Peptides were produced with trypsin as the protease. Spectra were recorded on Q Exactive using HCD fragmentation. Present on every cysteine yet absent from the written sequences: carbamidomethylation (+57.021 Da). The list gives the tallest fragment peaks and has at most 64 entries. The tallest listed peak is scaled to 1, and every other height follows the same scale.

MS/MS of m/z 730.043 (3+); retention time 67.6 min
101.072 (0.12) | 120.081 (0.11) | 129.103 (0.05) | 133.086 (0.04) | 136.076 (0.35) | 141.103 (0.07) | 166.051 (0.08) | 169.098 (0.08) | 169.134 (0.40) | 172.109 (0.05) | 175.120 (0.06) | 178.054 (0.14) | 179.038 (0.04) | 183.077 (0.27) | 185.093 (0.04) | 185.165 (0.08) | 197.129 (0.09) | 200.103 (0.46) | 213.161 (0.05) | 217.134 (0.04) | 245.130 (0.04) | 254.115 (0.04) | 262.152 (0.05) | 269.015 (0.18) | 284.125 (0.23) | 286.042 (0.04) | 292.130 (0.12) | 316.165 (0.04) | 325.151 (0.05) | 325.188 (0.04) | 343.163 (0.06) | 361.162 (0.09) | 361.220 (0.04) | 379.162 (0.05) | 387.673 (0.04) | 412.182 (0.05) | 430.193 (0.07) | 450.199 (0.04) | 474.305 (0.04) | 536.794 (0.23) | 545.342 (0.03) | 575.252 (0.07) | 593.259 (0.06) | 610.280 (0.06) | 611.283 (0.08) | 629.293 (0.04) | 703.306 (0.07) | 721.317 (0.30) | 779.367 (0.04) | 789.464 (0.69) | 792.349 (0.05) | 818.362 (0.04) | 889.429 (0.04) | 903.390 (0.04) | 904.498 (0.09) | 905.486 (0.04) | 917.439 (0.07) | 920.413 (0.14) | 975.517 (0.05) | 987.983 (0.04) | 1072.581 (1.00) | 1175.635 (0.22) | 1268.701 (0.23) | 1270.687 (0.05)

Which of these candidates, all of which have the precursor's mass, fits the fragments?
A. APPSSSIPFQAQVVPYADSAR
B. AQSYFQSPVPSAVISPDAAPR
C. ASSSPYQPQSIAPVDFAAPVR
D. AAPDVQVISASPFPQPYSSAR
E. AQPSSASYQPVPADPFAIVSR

Select E (AQPSSASYQPVPADPFAIVSR). b and y ions matched to peaks: 3 for A, 4 for B, 5 for C, 1 for D and 14 for E.

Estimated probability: 0.99
Peaks accounted for:
175.12 y1 +R
262.15 y2 +S
361.22 y3 +V
474.31 y4 +I
545.34 y5 +A
789.46 y7 +PF
904.50 y8 +D
1072.58 y10 +PA
536.79 y10 2+
1268.70 y12 +PV
200.10 b2 +AQ
629.29 b7
792.35 b8 +Y
920.41 b9 +Q
183.08 b2-NH3
611.28 b7-H2O
903.39 b9-NH3
172.11 a2
141.10 int PA-CO
169.10 int PA
169.13 int PV-CO
185.09 int PS
185.17 int IV-CO
197.13 int PV
213.16 int IV
217.13 int PF-CO
245.13 int PF
284.13 int PAD
292.13 int YQ
316.17 int PFA
325.19 int QPV
343.16 int PSSA
379.16 int SYQ
430.19 int PSSAS
450.20 int ASYQ
593.26 int PSSASY
101.07 Imm-Q
120.08 Imm-F
136.08 Imm-Y